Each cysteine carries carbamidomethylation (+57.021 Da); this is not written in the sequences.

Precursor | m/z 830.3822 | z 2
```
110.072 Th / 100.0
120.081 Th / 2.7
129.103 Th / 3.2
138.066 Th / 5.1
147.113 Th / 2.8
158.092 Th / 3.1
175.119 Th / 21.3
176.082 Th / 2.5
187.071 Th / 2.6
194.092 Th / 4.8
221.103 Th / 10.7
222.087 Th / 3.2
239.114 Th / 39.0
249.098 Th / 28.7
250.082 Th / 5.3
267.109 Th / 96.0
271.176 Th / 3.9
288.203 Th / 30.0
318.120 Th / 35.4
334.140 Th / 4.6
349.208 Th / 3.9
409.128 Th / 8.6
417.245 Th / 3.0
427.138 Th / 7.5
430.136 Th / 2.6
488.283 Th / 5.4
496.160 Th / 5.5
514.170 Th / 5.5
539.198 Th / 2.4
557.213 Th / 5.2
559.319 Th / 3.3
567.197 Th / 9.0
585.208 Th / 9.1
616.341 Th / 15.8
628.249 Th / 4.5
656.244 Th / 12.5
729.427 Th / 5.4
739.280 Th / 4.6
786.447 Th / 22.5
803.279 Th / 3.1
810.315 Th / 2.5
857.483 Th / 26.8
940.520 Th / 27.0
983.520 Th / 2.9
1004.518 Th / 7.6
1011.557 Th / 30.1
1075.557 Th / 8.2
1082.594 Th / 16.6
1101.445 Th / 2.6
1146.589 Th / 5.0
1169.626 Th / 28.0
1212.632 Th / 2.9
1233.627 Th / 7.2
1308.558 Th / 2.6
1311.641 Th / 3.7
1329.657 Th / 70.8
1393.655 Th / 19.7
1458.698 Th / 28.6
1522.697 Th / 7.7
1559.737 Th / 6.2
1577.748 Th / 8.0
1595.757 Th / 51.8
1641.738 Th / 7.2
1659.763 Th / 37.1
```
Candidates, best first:
#1 HECSAAM[Oxidation]AGLGAAELR (99%)
PTMs: oxidation on M7
Formula: C66H110N22O24S2
Mass error: -0.4 ppm
Explained intensity: 82%
Bonds covered: 15 of 15
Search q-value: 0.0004
Measured neutral mass: 1658.750 Da
Peak assignments: 175.119: y1, 288.203: y2, 417.245: y3, 488.283: y4, 559.319: y5, 616.341: y6, 729.427: y7, 786.447: y8, 857.483: y9, 1004.518: y10, 1075.557: y11, 1146.589: y12, 1233.627: y13, 1393.655: y14, 1522.697: y15, 267.109: b2, 427.138: b3, 514.170: b4, 585.208: b5, 656.244: b6, 803.279: b7, 1101.445: b11, 158.092: y1-NH3, 271.176: y2-NH3, 940.520: y10-CH4SO, 1011.557: y11-CH4SO, 1082.594: y12-CH4SO, 1169.626: y13-CH4SO, 1329.657: y14-CH4SO, 1458.698: y15-CH4SO, 249.098: b2-H2O, 409.128: b3-H2O, 496.160: b4-H2O, 567.197: b5-H2O, 739.280: b7-CH4SO, 810.315: b8-CH4SO, 1308.558: b14-CH4SO, 239.114: a2, 557.213: a5, 628.249: a6, 1659.763: parent, 110.072: immonium H

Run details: Organisms in this study: Spodoptera frugiperda and Trichoplusia ni. Experimental condition: strain: Sf21; material: cells; extract: tryptic peptides, high pH reversed-phase prefractionated; method: MaxQuant Andromeda peak list, HCD FTMS. Proteins were cut into peptides with trypsin. These are deconvoluted peaks, so an ion of higher charge, the precursor included, can appear at its 1+ m/z.